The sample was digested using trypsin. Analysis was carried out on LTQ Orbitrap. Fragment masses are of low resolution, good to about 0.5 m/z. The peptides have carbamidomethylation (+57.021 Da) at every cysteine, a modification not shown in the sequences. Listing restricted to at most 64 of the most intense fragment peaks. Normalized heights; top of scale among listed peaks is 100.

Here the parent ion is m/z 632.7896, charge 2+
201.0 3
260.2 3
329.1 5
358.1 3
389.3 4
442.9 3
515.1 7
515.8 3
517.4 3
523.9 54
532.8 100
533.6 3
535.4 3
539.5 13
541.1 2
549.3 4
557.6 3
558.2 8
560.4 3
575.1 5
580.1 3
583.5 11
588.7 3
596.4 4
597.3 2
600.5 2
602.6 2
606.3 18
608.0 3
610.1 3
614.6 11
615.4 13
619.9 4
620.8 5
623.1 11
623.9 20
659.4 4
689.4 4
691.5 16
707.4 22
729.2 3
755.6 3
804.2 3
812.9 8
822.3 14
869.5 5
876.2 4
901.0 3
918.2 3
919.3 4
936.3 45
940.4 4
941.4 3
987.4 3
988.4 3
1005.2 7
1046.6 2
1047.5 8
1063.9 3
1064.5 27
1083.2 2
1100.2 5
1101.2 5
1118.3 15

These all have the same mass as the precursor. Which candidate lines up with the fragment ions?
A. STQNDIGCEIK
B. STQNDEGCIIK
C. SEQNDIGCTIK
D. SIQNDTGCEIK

Choose D, SIQNDTGCEIK.

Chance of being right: 0.99
Annotated peaks: 201.0 b2; 260.2 y2; 329.1 b3; 389.3 y3; 523.9 y9-H2O++; 532.8 y9++; 541.1 b5-NH3; 549.3 y4; 558.2 b5; 606.3 y5; 623.9 precursor-H2O++; 659.4 b6; 707.4 y6; 804.2 y7-H2O; 822.3 y7; 876.2 b8; 919.3 y8-NH3; 936.3 y8; 987.4 b9-H2O; 988.4 b9-NH3; 1005.2 b9; 1047.5 y9-NH3; 1064.5 y9; 1118.3 b10